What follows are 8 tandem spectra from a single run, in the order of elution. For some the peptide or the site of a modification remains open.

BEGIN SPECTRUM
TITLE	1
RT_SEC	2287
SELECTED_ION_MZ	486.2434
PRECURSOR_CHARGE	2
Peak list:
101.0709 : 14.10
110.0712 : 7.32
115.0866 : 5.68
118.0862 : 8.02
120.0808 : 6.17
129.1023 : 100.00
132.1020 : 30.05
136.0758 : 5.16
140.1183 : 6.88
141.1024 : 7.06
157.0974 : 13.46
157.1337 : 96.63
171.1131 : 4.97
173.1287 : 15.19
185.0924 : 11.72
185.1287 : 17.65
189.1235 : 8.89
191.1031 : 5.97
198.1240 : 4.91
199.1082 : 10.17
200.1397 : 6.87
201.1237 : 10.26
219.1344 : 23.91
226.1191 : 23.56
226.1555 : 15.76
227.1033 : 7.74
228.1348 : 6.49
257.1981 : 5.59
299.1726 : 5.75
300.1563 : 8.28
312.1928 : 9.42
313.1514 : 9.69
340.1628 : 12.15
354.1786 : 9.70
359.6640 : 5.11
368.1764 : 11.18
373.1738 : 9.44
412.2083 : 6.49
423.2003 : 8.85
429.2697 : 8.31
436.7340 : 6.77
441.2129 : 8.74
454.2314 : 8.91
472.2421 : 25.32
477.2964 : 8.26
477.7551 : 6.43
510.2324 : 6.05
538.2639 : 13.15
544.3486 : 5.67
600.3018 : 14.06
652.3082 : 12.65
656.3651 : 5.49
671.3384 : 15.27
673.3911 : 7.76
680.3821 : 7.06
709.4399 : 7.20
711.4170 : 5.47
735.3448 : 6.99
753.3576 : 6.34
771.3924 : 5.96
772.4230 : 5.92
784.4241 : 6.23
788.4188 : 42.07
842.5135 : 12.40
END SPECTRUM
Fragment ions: 101.0709 [immonium Q], 132.1020 [y1], 157.0974 [a2], 185.0924 [b2], 201.1237 [y2-18], 219.1344 [y2], 313.1514 [b3], 538.2639 [b5], 652.3082 [b6], 735.3448 [b7-18], 753.3576 [b7]
Call: SPQPQNTSL
Probability correct: 85%
Lower-ranked matches: PQSPQGASSL (confidence 10%)
The fragments do not clearly separate these candidates.
PTMs: none
Molecular formula: C40H66N12O16
Precursor mass error: +0.3 ppm
Explained intensity: 18%
Source protein: INO80 complex subunit D (INO80D, Q53TQ3)
Protein's organism: Homo sapiens
Precursor neutral mass: 970.472 Da

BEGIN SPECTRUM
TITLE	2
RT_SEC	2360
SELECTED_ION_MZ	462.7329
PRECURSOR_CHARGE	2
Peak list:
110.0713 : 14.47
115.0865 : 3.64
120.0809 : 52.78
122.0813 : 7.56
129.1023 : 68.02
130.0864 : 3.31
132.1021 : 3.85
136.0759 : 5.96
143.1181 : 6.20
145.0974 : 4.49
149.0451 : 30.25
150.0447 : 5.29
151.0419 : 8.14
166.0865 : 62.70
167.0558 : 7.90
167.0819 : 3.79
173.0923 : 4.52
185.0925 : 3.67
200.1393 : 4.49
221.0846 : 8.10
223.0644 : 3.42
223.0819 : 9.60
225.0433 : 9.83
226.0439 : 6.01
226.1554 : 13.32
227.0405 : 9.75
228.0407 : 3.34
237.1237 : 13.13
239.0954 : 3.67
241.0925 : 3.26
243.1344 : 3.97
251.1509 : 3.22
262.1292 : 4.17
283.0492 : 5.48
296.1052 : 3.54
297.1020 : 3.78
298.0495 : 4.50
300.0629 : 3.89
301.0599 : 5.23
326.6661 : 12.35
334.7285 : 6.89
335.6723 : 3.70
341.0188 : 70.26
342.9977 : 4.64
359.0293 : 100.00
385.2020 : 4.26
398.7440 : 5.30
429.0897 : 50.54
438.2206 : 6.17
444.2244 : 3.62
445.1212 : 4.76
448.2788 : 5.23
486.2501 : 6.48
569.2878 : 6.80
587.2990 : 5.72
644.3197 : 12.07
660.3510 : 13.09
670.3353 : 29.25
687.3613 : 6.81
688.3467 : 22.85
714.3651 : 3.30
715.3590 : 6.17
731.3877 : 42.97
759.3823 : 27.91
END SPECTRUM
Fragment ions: 120.0809 [immonium F], 166.0865 [y1], 237.1237 [y2], 335.6723 [b6-18^2], 385.2020 [b3], 486.2501 [b4], 569.2878 [b5-18], 587.2990 [b5], 660.3510 [a6], 670.3353 [b6-18], 688.3467 [b6], 731.3877 [a7], 759.3823 [b7]
Call: RPMTTTAF
Probability correct: 90%
PTMs: none
Molecular formula: C40H65N11O12S
Precursor mass error: -2.4 ppm
Explained intensity: 33%
Source protein: Coiled-coil domain-containing protein 80 (CCDC80, Q76M96)
Protein's organism: Homo sapiens
Precursor neutral mass: 923.451 Da

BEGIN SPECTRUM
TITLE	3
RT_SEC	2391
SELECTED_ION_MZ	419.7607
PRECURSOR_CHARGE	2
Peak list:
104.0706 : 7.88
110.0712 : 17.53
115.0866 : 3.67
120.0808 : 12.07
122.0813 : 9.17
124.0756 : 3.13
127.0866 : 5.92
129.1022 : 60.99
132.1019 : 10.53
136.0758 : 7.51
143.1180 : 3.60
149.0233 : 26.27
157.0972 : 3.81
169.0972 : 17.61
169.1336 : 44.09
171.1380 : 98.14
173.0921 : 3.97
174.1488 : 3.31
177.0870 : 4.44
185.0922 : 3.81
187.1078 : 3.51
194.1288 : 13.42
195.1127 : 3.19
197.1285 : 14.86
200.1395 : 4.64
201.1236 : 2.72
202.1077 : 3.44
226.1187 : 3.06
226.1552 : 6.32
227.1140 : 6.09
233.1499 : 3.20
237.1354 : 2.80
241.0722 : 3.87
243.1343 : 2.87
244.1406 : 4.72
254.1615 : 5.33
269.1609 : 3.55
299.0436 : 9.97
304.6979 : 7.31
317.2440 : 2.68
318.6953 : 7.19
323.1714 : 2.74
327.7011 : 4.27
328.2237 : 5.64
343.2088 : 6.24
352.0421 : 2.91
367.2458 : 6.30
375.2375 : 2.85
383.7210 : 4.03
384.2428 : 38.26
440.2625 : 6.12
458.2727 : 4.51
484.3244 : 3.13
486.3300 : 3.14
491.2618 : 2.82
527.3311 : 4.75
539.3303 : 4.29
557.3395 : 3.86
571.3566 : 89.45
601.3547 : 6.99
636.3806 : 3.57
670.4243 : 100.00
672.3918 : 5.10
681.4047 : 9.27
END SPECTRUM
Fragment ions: 132.1019 [y1], 169.0972 [b2], 328.2237 [y3], 343.2088 [internal VSR], 375.2375 [y7-18^2], 384.2428 [y7^2], 440.2625 [internal PVSR], 484.3244 [y4], 571.3566 [y5], 636.3806 [internal PVSRPV], 670.4243 [y6]
Call: APVSRPVL
Probability correct: 98%
PTMs: none
Molecular formula: C38H67N11O10
Precursor mass error: -0.5 ppm
Explained intensity: 36%
Source protein: Fc receptor-like protein 6 (FCRL6, Q6DN72)
Protein's organism: Homo sapiens
Precursor neutral mass: 837.507 Da

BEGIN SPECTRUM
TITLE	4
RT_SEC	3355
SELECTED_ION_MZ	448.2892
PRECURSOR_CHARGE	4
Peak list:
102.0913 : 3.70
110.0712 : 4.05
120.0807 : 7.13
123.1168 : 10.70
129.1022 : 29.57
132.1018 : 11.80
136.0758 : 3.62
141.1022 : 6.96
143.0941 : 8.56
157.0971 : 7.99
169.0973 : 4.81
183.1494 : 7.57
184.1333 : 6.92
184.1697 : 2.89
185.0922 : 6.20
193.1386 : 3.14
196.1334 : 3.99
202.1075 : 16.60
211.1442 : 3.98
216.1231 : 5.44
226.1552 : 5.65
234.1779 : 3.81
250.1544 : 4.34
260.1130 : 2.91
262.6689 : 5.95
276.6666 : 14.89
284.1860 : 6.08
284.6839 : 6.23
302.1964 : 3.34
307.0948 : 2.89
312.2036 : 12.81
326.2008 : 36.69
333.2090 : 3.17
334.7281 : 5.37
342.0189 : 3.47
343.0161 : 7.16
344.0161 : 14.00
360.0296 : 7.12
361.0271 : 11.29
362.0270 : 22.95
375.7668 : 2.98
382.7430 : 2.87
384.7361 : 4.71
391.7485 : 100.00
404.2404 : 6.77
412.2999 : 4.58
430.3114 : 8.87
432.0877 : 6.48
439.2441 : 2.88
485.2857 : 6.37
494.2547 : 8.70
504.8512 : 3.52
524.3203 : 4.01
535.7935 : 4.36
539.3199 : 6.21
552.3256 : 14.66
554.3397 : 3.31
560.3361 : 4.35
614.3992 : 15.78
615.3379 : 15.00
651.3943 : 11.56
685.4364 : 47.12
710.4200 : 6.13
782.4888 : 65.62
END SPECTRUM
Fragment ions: -
Call: no reliable match
Precursor neutral mass: 1789.128 Da

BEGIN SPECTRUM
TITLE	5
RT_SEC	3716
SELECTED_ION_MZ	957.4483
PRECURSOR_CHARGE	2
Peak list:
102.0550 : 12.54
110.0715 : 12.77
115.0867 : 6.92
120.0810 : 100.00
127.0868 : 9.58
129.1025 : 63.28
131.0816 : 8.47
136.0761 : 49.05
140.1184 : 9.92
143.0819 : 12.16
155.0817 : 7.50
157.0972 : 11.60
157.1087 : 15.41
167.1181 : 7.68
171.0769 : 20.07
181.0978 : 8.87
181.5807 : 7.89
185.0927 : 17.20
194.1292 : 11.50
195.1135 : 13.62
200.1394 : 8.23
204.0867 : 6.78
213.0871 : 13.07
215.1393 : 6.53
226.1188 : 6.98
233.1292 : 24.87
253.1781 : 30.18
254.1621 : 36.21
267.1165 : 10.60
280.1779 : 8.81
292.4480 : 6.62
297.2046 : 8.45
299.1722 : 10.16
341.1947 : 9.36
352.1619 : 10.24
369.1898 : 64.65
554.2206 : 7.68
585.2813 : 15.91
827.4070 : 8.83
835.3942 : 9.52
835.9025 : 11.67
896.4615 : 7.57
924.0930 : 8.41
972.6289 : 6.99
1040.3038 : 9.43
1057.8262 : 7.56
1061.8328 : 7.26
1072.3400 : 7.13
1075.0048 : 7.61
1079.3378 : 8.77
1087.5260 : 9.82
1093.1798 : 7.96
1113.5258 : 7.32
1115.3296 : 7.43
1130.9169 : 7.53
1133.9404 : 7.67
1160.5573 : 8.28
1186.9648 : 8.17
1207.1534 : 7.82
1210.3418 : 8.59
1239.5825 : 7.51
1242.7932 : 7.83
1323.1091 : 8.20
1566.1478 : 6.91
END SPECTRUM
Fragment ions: -
Call: no reliable match
Precursor neutral mass: 1912.882 Da

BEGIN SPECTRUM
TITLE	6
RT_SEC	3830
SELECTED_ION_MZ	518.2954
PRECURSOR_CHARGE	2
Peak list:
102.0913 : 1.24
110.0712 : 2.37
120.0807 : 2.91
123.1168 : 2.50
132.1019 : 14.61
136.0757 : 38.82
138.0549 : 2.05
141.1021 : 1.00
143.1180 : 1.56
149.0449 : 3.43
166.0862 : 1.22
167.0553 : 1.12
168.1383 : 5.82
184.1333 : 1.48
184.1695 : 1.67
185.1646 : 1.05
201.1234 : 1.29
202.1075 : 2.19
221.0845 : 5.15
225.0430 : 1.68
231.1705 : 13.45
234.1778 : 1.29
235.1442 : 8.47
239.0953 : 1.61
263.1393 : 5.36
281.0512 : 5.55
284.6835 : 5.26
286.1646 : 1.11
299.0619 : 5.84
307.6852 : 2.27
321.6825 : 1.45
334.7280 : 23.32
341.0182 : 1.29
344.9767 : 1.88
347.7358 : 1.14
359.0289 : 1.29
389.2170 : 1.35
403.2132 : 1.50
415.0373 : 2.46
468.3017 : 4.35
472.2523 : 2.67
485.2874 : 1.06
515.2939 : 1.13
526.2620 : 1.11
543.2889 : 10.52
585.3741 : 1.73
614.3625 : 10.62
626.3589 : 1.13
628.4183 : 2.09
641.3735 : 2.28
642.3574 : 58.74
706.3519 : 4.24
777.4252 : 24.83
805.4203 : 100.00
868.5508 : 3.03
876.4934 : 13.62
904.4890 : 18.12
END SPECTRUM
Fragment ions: 132.1019 [y1], 136.0757 [immonium Y], 231.1705 [y2], 263.1393 [b5-18^2], 321.6825 [b6^2], 403.2132 [b7^2], 472.2523 [b4], 515.2939 [a5], 526.2620 [b5-17], 543.2889 [b5], 614.3625 [a6], 642.3574 [b6], 777.4252 [a7], 805.4203 [b7], 876.4934 [a8], 904.4890 [b8]
Call: SRVEAVYVL
Probability correct: 90%
PTMs: none
Molecular formula: C47H78N12O14
Precursor mass error: +0.2 ppm
Explained intensity: 72%
Source protein: Protein-arginine deiminase type-2 (PADI2, Q9Y2J8)
Protein's organism: Homo sapiens
Precursor neutral mass: 1034.576 Da

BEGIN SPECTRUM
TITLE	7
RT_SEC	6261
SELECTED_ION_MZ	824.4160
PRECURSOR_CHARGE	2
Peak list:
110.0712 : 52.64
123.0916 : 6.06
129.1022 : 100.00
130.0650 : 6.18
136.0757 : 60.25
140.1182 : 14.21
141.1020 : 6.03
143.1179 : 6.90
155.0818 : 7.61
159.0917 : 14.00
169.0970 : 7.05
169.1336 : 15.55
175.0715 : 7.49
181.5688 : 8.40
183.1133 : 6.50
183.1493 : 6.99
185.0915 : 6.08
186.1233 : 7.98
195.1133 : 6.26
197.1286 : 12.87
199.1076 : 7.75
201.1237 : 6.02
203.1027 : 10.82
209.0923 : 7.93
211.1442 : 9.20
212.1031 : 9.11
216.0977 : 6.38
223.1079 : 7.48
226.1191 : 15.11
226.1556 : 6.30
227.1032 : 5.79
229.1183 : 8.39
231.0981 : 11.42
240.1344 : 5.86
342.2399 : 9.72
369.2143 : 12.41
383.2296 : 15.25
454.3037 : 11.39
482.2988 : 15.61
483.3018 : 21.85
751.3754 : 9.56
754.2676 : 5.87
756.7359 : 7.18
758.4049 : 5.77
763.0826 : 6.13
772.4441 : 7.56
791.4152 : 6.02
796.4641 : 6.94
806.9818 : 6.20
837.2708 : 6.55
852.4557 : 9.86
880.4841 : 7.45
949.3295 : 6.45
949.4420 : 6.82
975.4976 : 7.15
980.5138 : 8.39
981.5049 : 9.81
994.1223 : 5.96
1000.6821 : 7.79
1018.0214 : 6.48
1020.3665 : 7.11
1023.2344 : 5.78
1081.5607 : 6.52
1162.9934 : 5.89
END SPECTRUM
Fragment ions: -
Call: no confident match
Precursor neutral mass: 1646.817 Da

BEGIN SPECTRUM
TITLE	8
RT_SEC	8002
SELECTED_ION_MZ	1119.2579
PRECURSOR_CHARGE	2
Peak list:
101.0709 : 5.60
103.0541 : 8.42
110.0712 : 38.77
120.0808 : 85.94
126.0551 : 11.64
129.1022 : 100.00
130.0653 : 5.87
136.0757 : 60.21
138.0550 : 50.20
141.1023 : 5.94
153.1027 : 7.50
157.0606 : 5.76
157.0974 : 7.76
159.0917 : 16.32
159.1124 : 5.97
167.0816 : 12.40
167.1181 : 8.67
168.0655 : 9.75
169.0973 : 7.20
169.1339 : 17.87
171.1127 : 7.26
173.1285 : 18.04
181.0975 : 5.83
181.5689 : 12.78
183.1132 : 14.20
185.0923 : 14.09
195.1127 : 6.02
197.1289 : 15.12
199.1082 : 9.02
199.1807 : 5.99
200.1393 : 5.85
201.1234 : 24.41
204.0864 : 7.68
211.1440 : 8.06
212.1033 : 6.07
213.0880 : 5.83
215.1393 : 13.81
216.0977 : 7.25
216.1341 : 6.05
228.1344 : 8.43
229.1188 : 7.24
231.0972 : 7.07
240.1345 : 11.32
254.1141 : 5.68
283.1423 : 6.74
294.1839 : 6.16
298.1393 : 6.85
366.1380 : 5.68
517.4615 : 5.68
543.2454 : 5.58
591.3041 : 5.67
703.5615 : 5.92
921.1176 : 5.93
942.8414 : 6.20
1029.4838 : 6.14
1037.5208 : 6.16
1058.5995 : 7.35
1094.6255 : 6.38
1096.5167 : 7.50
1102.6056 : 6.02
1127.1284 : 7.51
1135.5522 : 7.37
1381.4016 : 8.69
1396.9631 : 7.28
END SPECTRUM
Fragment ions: -
Call: none found
Precursor neutral mass: 2236.501 Da

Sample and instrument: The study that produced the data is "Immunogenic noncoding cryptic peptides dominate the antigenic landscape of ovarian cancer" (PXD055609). The analysed material came from Homo sapiens. Sample conditions: clinical group: metastatic ovarian cancer; extract: HLA class I immunopeptidome. The peptides were not produced by a protease digestion step. Run on Orbitrap Eclipse, fragmented with HCD.